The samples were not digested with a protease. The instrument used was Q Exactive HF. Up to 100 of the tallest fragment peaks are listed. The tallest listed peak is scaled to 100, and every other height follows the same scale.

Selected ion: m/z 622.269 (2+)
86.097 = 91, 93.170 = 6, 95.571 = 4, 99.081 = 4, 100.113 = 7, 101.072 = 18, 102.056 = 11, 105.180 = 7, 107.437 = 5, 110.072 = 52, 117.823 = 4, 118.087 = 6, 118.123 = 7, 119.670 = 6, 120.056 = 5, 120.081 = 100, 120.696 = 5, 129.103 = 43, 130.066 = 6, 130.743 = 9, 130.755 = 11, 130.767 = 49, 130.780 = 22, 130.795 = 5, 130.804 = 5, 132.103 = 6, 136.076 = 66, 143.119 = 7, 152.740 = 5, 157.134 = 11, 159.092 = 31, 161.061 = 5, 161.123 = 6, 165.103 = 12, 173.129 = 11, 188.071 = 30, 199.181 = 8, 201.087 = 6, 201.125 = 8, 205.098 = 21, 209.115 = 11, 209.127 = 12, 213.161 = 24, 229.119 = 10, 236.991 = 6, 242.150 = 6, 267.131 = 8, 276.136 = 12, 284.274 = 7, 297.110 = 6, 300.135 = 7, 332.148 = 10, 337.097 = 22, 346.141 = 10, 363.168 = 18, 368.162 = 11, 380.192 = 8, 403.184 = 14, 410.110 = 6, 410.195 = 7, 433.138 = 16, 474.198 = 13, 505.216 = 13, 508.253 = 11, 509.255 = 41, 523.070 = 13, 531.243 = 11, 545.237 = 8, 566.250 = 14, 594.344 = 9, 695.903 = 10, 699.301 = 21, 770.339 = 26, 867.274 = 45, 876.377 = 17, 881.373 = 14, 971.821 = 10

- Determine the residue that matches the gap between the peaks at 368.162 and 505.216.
  The observed gap, 137.054, agrees with the residue mass of histidine (H), 137.059.

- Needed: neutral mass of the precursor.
  The neutral mass is 1242.523 Da, from (m/z − 1.00728) × 2.

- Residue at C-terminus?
  W (tryptophan).

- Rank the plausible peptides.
  [Gln->pyro-Glu]-QSFQAGHHYW
Probability correct: 99%
Alternatives: none

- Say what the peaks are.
  120.081 immonium F; 136.076 immonium Y; 110.072 immonium H; 159.092 immonium W; 770.339 y6+; 205.098 y1+; 699.301 y5+; 101.072 immonium Q; 363.168 internal SFQ; 876.377 b8+; 403.184 internal AGHH; 881.373 y7-NH3+; 474.198 b4+; 505.216 y3+; 368.162 y2+; 346.141 b3+; 332.148 internal GHH; 545.237 b5+

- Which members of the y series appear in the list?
  y1, y2, y3, y5 and y6.